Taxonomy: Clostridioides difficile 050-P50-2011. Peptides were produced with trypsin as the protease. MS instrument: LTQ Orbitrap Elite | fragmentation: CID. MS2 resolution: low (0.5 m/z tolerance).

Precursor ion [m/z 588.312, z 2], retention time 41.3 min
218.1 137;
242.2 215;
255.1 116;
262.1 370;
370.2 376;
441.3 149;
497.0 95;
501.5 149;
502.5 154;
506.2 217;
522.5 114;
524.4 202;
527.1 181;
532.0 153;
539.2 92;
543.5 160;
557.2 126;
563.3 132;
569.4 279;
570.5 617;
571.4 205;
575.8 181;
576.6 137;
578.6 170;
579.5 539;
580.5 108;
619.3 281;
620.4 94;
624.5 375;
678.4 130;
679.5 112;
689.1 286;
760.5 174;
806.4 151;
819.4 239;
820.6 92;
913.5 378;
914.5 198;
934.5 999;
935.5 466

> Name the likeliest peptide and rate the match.
LQDSILTEEK, high, 99%

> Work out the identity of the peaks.
b2 242.2 | y4 506.2 | y9^2 532.0 | b5 557.2 | precursor-18^2 579.5 | y5 619.3 | y5 iso1 620.4 | y7 819.4 | y7 iso1 820.6 | y8 934.5 | y8 iso1 935.5